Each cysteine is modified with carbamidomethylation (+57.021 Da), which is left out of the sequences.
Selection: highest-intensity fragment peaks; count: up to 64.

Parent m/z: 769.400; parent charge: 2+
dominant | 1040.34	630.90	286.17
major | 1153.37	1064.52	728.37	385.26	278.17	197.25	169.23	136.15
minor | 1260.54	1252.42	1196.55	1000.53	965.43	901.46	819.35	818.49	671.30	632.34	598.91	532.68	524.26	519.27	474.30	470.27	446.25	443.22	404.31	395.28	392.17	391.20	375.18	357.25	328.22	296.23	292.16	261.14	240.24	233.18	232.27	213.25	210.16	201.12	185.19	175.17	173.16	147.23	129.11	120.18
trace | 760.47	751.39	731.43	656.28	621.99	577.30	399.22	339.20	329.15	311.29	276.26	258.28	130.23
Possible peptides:
1. YNPVVM[+15.9949]SVLDGTVK	0.99
Chemical formula: C68H112N16O22S
Calculated mass: 1536.7858 Da
Explained intensity: 29%
Bond coverage: 10 of 13
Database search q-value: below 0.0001
Protein: Putative DNA-directed RNA polymerase beta' subunit (SPN3US_0035, G5DEC8)
Location: 180-193
Measured neutral mass: 1536.785 Da
Peak labels:
y(1)-H2O 129.11
y(1) 147.23
b(2)-NH3 261.14
b(2) 278.17
b(3)-H2O or y(7)-H2O 2+ 357.25
b(3) 375.18
y(4) 404.31
a(4) 446.25
b(4) 474.30
y(5) 519.27
y(12) 2+ 630.90
y(6) 632.34
y(7) 731.43
parent-H2O 2+ 760.47
y(8) 818.49
y(8) 13C 819.35
y(9) 965.43
y(10) 1064.52

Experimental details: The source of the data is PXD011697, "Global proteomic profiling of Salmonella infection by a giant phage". Organism(s): Salmonella phage SPN3US. Experimental condition: material: cells; medium: M9CA medium with glucose. The digestion used trypsin. Recorded on Orbitrap Fusion Lumos. Fragment m/z values are accurate only to about 0.5.